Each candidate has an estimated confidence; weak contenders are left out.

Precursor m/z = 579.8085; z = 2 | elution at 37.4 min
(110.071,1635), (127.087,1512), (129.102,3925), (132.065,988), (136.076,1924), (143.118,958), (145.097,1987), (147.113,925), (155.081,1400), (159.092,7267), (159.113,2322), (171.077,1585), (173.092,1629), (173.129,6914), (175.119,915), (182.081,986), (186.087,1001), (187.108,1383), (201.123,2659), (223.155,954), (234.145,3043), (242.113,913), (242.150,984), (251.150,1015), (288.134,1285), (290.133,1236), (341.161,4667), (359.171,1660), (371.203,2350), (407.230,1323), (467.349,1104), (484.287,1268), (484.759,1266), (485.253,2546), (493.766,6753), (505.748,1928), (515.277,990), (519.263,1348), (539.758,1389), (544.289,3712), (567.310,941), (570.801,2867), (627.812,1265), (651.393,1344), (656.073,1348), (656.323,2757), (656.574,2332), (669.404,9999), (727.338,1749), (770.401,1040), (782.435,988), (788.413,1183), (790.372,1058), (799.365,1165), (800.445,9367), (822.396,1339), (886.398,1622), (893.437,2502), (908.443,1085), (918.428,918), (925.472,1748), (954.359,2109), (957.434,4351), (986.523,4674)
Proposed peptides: {"ATWMGKIHSK": "high"}
Chemical formula: C52H83N15O13S
Error: +0.8 ppm
Matched intensity: 58%
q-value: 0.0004
From protein: Xaa-Pro dipeptidase (PEPD, P12955)
Residues: 105-114
Species: Homo sapiens
Residues whose order the peaks leave open: G5-K6
Labelled peaks:
* 147.113 = y1
* 234.145 = y2
* 371.203 = y3
* 484.287 = y4
* 669.404 = y6
* 800.445 = y7
* 986.523 = y8
* 493.766 = y8^2
* 544.289 = y9^2
* 173.092 = b2
* 359.171 = b3
* 788.413 = b7
* 925.472 = b8
* 129.102 = y1-H2O
* 651.393 = y6-H2O
* 782.435 = y7-H2O
* 484.759 = y8-H2O^2
* 485.253 = y8-NH3^2
* 155.081 = b2-H2O
* 341.161 = b3-H2O
* 770.401 = b7-H2O
* 908.443 = b8-NH3
* 145.097 = a2
* 570.801 = parent-H2O^2
* 223.155 = IH-CO internal
* 251.150 = IH internal
* 288.134 = TW internal
* 110.071 = immonium H
* 159.092 = immonium W

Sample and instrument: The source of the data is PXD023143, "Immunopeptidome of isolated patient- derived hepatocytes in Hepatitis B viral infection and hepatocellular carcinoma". The analysed material came from Homo sapiens. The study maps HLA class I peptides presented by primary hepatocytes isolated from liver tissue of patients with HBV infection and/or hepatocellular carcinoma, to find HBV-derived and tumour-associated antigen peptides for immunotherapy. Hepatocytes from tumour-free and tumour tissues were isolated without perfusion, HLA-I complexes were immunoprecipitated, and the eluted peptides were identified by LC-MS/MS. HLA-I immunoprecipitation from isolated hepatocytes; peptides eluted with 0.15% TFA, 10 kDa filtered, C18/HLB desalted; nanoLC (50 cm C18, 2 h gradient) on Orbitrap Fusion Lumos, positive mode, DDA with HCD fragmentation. The sample: extract: HLA-I bound peptides (immunoprecipitation). Protease: none. Instrument: Orbitrap Fusion Lumos, HCD.